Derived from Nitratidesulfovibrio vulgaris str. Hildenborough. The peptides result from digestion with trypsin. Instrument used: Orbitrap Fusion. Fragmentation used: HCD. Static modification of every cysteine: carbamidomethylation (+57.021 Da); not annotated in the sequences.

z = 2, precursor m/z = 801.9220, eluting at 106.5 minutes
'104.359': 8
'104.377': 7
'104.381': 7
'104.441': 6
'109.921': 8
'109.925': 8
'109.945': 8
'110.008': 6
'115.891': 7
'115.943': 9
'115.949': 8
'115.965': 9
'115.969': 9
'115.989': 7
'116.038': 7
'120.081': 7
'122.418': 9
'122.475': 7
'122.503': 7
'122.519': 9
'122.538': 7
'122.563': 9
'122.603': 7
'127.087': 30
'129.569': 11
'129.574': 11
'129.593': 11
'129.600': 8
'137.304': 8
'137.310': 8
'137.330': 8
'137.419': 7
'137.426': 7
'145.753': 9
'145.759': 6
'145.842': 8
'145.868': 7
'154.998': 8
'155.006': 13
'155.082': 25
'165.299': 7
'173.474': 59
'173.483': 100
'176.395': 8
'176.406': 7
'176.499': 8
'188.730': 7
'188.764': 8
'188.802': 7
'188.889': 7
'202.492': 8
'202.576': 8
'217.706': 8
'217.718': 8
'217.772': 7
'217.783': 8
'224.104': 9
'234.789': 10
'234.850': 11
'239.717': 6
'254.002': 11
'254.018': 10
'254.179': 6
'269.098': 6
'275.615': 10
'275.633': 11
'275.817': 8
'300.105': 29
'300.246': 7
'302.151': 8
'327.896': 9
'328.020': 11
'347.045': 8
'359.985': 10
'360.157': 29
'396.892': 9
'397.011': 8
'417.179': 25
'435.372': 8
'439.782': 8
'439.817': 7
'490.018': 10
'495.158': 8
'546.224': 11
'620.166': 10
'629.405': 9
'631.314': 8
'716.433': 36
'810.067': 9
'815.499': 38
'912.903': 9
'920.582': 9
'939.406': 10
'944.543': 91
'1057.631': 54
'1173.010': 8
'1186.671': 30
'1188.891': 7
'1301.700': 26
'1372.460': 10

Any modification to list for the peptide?
No, nothing to report.

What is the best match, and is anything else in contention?
GPFDEIEVSEILVR
P(correct): 99%

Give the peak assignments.
120.081 = immonium F | 127.087 = a2 | 155.082 = b2 | 302.151 = b3 | 360.157 = internal PFD | 417.179 = b4 | 546.224 = b5 | 629.405 = y5 | 716.433 = y6 | 815.499 = y7 | 944.543 = y8 | 1057.631 = y9 | 1186.671 = y10 | 1301.700 = y11

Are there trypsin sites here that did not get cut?
Zero missed sites.

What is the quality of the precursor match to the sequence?
The theoretical value, m/z 801.9223, yields a relative error of -0.4 ppm.

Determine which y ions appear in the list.
y5, y6, y7, y8, y9, y10 and y11.

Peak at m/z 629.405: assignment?
The identity of the m/z 629.405 peak is y5: the last 5 residues (EILVR), charge 1+.